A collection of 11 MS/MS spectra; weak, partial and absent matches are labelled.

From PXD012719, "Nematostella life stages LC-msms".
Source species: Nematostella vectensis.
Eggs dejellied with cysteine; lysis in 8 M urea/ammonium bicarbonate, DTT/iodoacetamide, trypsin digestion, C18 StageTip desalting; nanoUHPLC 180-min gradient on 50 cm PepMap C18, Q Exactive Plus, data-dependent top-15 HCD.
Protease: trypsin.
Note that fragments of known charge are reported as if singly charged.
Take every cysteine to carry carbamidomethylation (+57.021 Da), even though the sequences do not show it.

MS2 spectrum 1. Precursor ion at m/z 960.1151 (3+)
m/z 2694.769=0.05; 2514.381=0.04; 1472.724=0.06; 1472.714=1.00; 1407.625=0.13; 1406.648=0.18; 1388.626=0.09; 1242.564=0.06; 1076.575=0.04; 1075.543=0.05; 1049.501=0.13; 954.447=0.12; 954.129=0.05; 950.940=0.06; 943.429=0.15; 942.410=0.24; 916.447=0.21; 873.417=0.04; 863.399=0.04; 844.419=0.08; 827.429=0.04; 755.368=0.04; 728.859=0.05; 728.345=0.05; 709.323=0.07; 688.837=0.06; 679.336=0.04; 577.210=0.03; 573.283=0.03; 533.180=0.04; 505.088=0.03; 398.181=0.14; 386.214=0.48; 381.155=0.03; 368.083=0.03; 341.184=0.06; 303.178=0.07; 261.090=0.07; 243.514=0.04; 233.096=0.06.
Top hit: EMSPVNDFKDKDPPTQPDKPVDAGNH (confidence 0.60); alternatively none of these (confidence 0.40)
Fragment annotation:
m/z 233.096: a2
m/z 261.090: b2
m/z 341.184: internal KDP
m/z 381.155: y4-NH3
m/z 398.181: y4
m/z 679.336: y13-H2O++
m/z 709.323: y7
m/z 728.345: y14-NH3++
m/z 873.417: y24+++
m/z 954.129: parent-H2O+++
m/z 954.447: parent-NH3+++
m/z 1049.501: y10
m/z 1388.626: b12-H2O
m/z 1406.648: b12
m/z 1472.714: y14

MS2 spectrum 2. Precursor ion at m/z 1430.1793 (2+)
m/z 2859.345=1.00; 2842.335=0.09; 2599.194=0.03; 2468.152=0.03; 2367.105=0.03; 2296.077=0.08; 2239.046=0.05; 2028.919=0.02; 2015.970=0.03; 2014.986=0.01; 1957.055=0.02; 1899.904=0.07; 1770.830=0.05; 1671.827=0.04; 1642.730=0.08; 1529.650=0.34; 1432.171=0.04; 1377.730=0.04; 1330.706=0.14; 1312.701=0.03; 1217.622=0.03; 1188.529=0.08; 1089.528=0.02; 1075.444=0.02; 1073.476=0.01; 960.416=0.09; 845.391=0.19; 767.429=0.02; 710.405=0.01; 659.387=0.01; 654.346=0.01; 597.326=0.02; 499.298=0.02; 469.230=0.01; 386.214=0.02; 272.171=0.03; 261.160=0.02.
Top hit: LFMTAGPLEEKLPEDIDDGCEINPR (confidence 0.99)
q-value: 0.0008
Fragment annotation:
m/z 261.160: b2
m/z 272.171: y2
m/z 386.214: y3
m/z 469.230: internal PLEE
m/z 499.298: y4
m/z 597.326: internal PLEEK
m/z 710.405: internal PLEEKL
m/z 845.391: y7
m/z 960.416: y8
m/z 1075.444: y9
m/z 1089.528: b10
m/z 1188.529: y10
m/z 1217.622: b11
m/z 1312.701: b12-H2O
m/z 1330.706: b12
m/z 1529.650: y13
m/z 1642.730: y14
m/z 1671.827: b15
m/z 1770.830: y15
m/z 2028.919: y17
m/z 2239.046: y19
m/z 2296.077: y20
m/z 2367.105: y21
m/z 2468.152: y22
m/z 2599.194: y23
m/z 2859.345: parent

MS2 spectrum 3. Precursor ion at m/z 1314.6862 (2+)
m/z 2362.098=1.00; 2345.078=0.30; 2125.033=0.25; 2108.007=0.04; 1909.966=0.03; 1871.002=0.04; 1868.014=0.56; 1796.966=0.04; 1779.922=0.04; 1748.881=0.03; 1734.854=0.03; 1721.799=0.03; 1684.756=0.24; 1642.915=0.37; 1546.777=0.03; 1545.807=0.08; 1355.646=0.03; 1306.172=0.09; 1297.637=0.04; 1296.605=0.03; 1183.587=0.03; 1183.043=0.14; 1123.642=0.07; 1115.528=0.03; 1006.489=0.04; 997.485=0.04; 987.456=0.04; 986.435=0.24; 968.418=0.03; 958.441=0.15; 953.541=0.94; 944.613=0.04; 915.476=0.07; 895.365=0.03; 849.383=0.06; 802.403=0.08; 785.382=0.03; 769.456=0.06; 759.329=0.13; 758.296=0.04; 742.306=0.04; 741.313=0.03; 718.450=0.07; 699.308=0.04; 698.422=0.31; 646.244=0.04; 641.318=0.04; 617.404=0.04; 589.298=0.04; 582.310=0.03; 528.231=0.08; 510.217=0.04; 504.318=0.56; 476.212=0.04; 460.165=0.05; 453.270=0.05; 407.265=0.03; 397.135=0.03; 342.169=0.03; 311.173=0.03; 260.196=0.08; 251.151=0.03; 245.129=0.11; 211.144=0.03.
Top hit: AFQELMEHPNVSWDILTLPFIK (confidence 0.99)
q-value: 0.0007; Species: Nematostella vectensis
Fragment annotation:
m/z 260.196: y2
m/z 311.173: internal PNV
m/z 407.265: y3
m/z 476.212: b4
m/z 504.318: y4
m/z 589.298: b5
m/z 617.404: y5
m/z 699.308: internal PNVSWD
m/z 718.450: y6
m/z 849.383: b7
m/z 944.613: y8
m/z 958.441: a8
m/z 968.418: b8-H2O
m/z 986.435: b8
m/z 997.485: b17-H2O++
m/z 1006.489: b17++
m/z 1296.605: b11
m/z 1306.172: parent-NH3++
m/z 1642.915: y14
m/z 1684.756: b14
m/z 2108.007: b18-NH3
m/z 2125.033: b18

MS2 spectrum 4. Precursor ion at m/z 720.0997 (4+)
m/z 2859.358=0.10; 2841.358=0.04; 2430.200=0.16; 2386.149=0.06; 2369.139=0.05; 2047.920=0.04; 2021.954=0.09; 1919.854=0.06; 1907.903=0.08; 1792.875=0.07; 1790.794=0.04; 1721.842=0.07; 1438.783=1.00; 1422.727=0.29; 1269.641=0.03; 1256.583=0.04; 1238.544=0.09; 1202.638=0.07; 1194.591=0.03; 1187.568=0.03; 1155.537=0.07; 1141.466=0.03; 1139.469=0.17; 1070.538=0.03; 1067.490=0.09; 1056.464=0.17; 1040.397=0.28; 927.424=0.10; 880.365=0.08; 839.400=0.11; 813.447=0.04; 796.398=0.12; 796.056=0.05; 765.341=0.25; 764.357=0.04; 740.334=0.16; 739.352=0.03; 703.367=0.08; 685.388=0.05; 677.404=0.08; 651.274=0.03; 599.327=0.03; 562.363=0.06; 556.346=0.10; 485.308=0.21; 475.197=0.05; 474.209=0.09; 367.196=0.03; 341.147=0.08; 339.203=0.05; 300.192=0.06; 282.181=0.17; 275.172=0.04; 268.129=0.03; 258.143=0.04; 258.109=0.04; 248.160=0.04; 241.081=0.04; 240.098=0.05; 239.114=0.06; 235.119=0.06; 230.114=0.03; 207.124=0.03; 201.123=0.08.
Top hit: QEPHPPAVNDADLSHAQEQQEAPLQK (confidence 0.99)
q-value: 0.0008; Species: Nematostella vectensis
Fragment annotation:
m/z 230.114: a2
m/z 240.098: b2-H2O
m/z 241.081: b2-NH3
m/z 258.109: b2
m/z 258.143: y2-NH3
m/z 275.172: y2
m/z 282.181: internal APL
m/z 339.203: internal PLQ
m/z 474.209: b4-H2O
m/z 475.197: b4-NH3
m/z 485.308: y4
m/z 556.346: y5
m/z 599.327: internal PHPPAV
m/z 685.388: y6
m/z 739.352: b7-H2O
m/z 740.334: b7-NH3
m/z 796.056: y22+++
m/z 813.447: y7
m/z 839.400: b8-NH3
m/z 1067.490: b10-H2O
m/z 1070.538: y9
m/z 1269.641: y11
m/z 1721.842: y15
m/z 1790.794: b17-NH3
m/z 1792.875: y16
m/z 1907.903: y17
m/z 1919.854: b18-NH3
m/z 2021.954: y18
m/z 2047.920: b19-NH3
m/z 2369.139: y22-NH3
m/z 2386.149: y22

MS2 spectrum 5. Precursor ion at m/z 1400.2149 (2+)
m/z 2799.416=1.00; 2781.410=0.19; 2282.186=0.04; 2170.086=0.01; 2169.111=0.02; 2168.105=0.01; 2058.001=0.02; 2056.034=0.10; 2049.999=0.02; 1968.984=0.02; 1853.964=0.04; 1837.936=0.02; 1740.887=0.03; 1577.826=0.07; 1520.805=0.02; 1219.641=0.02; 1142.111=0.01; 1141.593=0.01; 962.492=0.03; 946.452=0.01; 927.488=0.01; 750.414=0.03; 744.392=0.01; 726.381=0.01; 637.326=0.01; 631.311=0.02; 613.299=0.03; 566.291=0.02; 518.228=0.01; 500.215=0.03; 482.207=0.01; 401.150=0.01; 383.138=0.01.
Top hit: EMASVLISDLYGSTLTRPDIASGFQK (confidence 0.99)
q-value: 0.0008; Species: Nematostella vectensis
Fragment annotation:
m/z 401.150: b4-H2O
m/z 500.215: b5-H2O
m/z 518.228: b5
m/z 566.291: y5
m/z 613.299: b6-H2O
m/z 631.311: b6
m/z 637.326: y6
m/z 726.381: b7-H2O
m/z 744.392: b7
m/z 750.414: y7
m/z 927.488: y17++
m/z 946.452: b9
m/z 962.492: y9
m/z 1141.593: y21++
m/z 1219.641: y11
m/z 1520.805: y14
m/z 1577.826: y15
m/z 1740.887: y16
m/z 1837.936: b17
m/z 1853.964: y17
m/z 1968.984: y18
m/z 2049.999: b19
m/z 2056.034: y19
m/z 2169.111: y20
m/z 2282.186: y21
m/z 2799.416: parent

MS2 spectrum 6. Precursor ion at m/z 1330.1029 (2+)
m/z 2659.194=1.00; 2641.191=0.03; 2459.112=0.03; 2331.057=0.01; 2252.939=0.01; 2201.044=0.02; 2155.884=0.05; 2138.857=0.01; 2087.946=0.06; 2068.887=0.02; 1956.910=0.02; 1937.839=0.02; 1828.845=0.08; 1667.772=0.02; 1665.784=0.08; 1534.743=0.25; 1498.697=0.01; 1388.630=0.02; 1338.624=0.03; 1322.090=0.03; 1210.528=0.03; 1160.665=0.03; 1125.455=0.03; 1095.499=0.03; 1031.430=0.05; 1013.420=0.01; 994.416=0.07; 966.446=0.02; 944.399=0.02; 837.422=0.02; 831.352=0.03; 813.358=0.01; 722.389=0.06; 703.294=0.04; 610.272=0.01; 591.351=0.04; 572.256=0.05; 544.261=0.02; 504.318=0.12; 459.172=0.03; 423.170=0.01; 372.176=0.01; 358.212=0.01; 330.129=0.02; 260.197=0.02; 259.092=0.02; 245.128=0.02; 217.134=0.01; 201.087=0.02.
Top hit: AEEELMQYMPVKDEEDMSPFLK (confidence 0.99)
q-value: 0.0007; Species: Nematostella vectensis
Fragment annotation:
m/z 201.087: b2
m/z 217.134: internal PF-CO
m/z 245.128: internal PF
m/z 259.092: internal EE
m/z 260.197: y2
m/z 330.129: b3
m/z 358.212: internal PFL
m/z 372.176: internal EEL
m/z 423.170: internal MQY
m/z 459.172: b4
m/z 504.318: y4
m/z 544.261: a5
m/z 572.256: b5
m/z 591.351: y5
m/z 703.294: b6
m/z 722.389: y6
m/z 831.352: b7
m/z 837.422: y7
m/z 994.416: b8
m/z 1095.499: y9
m/z 1125.455: b9
m/z 1210.528: y10
m/z 1338.624: y11
m/z 1534.743: y13
m/z 1665.784: y14
m/z 1828.845: y15
m/z 1956.910: y16
m/z 2087.946: y17
m/z 2138.857: b18-NH3
m/z 2155.884: b18
m/z 2201.044: y18
m/z 2252.939: b19
m/z 2459.112: y20
m/z 2659.194: parent

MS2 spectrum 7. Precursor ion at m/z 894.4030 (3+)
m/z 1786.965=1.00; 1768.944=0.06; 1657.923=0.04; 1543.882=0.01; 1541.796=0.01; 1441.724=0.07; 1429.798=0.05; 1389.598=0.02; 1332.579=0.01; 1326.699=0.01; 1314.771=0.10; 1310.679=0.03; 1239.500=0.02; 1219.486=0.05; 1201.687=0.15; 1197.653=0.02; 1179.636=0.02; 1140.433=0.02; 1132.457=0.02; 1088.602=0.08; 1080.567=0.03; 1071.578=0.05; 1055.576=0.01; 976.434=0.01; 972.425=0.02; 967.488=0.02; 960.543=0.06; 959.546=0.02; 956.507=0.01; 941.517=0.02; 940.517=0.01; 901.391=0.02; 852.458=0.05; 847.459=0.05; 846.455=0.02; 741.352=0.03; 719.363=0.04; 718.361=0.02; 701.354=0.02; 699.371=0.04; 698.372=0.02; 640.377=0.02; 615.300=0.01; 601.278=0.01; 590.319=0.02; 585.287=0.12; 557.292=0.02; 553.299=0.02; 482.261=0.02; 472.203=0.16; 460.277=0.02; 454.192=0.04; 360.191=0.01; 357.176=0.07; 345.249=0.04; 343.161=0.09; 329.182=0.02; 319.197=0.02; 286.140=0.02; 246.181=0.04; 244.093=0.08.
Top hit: QSFTDVATGSLGQGLSCACGMAYTAK (confidence 0.90)
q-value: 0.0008; Species: Nematostella vectensis
Fragment annotation:
m/z 319.197: y3
m/z 482.261: y4
m/z 553.299: y5
m/z 741.352: y7
m/z 901.391: y8
m/z 972.425: y9
m/z 976.434: b10-H2O
m/z 1132.457: y10
m/z 1219.486: y11
m/z 1332.579: y12
m/z 1389.598: y13

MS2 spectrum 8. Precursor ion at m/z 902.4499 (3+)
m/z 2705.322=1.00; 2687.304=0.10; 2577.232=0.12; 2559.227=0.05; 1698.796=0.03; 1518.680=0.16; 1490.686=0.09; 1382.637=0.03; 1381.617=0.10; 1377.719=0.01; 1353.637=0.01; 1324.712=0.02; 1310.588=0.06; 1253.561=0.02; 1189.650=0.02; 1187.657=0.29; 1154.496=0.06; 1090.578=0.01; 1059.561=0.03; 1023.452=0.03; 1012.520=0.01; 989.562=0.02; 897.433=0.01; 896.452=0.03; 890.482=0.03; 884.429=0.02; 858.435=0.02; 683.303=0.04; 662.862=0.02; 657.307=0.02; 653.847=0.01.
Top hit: RCGTHAPGWMVGAHPTVAQGMVTRK (confidence 0.90)
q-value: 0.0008
Fragment annotation:
m/z 653.847: y12-H2O++
m/z 662.862: y12++
m/z 683.303: b6
m/z 890.482: y8
m/z 896.452: parent-H2O+++
m/z 989.562: y9
m/z 1023.452: b9
m/z 1154.496: b10
m/z 1187.657: y11
m/z 1253.561: b11
m/z 1310.588: b12
m/z 1324.712: y12
m/z 1353.637: a13
m/z 1381.617: b13
m/z 1490.686: a14
m/z 1518.680: b14
m/z 2559.227: b24
m/z 2705.322: parent

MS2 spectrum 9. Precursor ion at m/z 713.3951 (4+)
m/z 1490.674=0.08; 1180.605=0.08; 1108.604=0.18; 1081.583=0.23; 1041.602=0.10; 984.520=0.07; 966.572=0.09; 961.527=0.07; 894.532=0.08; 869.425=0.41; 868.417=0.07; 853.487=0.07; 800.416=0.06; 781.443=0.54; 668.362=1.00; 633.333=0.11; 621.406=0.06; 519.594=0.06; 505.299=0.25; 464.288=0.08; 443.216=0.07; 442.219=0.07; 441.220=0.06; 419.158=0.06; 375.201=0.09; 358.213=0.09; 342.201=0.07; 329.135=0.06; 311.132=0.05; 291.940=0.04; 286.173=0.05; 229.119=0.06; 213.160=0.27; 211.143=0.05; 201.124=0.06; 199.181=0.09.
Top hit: VLVEDIMTQAEEKLPIFILYGSTIK (confidence 0.90)
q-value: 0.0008; Species: Nematostella vectensis
Fragment annotation:
m/z 201.124: internal VE-CO
m/z 211.143: internal LP
m/z 213.160: b2
m/z 229.119: internal VE
m/z 342.201: internal LVE
m/z 358.213: internal PIF
m/z 505.299: y5
m/z 668.362: y6
m/z 781.443: y7
m/z 800.416: b7
m/z 894.532: y8
m/z 1041.602: y9

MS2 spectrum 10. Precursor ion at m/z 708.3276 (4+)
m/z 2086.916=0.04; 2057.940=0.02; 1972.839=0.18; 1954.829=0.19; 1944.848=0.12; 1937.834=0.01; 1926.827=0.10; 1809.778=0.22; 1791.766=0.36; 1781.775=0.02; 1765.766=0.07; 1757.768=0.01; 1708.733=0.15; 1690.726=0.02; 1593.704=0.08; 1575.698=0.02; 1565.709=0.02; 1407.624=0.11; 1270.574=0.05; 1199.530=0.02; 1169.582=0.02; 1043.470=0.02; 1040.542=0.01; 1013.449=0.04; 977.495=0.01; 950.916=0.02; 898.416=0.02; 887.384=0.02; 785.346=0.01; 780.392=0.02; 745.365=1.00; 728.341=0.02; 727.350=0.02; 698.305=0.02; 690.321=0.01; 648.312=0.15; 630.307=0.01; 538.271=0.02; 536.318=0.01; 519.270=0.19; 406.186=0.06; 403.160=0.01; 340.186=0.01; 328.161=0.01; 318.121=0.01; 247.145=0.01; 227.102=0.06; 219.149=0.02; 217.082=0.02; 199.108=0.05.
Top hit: TDISSGHSIDWAHWDTYIPELACR (confidence 0.99)
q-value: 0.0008; Species: Nematostella vectensis
Fragment annotation:
m/z 199.108: internal PE-CO
m/z 217.082: b2
m/z 227.102: internal PE
m/z 318.121: y2-NH3
m/z 340.186: internal IPE
m/z 403.160: internal WDT
m/z 406.186: y3
m/z 519.270: y4
m/z 630.307: y5-H2O
m/z 648.312: y5
m/z 698.305: b7
m/z 727.350: y6-H2O
m/z 745.365: y6
m/z 785.346: b8
m/z 898.416: b9
m/z 1013.449: b10
m/z 1043.470: b18++
m/z 1199.530: b11
m/z 1270.574: b12
m/z 1407.624: b13
m/z 1565.709: a14
m/z 1575.698: b14-H2O
m/z 1593.704: b14
m/z 1690.726: b15-H2O
m/z 1708.733: b15
m/z 1781.775: a16
m/z 1791.766: b16-H2O
m/z 1809.778: b16
m/z 1944.848: a17
m/z 1954.829: b17-H2O
m/z 1972.839: b17

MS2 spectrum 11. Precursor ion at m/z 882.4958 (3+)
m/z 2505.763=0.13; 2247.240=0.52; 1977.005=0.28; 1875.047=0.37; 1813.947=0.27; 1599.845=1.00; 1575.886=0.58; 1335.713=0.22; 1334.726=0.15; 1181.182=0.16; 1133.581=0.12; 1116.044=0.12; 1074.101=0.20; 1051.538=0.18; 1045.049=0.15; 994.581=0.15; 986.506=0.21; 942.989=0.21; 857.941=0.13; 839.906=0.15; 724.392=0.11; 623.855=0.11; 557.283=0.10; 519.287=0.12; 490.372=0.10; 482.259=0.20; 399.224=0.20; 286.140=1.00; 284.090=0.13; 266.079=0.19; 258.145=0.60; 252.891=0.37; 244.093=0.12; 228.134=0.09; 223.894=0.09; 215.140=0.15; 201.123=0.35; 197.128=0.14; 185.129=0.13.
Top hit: (+42.01)-SGVITASIVTVQITSNITSLVSEKR (confidence 0.90)
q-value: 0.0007; Species: Nematostella vectensis
Fragment annotation:
m/z 197.128: internal IT-H2O
m/z 201.123: internal SI
m/z 215.140: internal IT
m/z 228.134: internal VQ
m/z 258.145: a3
m/z 286.140: b3
m/z 399.224: b4
m/z 482.259: b5-H2O
m/z 519.287: y4
m/z 994.581: y18++
m/z 1334.726: y12
m/z 1575.886: y14
m/z 1875.047: y17
m/z 2247.240: y21